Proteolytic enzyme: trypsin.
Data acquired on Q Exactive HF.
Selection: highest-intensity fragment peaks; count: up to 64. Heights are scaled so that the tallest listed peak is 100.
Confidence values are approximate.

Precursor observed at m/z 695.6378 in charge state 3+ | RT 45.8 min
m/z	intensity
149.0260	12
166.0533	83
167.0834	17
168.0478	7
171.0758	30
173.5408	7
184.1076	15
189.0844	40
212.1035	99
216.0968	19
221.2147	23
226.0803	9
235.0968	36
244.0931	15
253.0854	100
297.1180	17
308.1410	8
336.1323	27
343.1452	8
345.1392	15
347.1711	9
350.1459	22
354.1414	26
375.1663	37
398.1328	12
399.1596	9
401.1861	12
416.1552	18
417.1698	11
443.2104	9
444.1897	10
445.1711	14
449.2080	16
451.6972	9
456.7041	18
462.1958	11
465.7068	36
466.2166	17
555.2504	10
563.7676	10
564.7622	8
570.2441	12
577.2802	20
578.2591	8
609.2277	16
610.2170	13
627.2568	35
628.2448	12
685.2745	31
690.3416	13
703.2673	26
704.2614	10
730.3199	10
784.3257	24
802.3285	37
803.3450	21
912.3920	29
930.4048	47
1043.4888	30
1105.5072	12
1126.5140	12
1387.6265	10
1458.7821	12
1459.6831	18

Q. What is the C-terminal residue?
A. Methionine, M.

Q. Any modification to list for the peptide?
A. Yes. Mods: oxidation on M18.

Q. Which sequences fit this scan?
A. ESHPHDVQITNEAPNYSM[Oxidation]
Posterior probability: 0.99
Competing matches: none in contention

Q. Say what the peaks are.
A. 253.0854 y2 | 212.1035 internal PN | 166.0533 y1 | 930.4048 b8 | 189.0844 a2 | 375.1663 internal PNY | 465.7068 b8^2 | 685.2745 b6-18 | 1043.4888 b9 | 912.3920 b8-18 | 336.1323 b3-18 | 354.1414 b3 | 350.1459 internal PHD | 216.0968 internal TN | 456.7041 b8-18^2 | 609.2277 y5-18 | 345.1392 internal TNE | 184.1076 internal PN-28 | 244.0931 internal NE | 610.2170 y5-17 | 398.1328 y3-18 | 570.2441 b5-18 | 462.1958 internal PNYS | 563.7676 b10-18^2 | 1387.6265 b12 | 226.0803 internal NE-18

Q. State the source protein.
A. Inosine-5'-monophosphate dehydrogenase (guaB, A0A0H2ZNT2, Streptococcus pneumoniae), residues 475 to 492.

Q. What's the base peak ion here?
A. The peak at m/z 253.0854 is the ion y2, which here means the last 2 residues (SM), charge 1+.

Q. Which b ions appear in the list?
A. b3, b8, b9 and b12.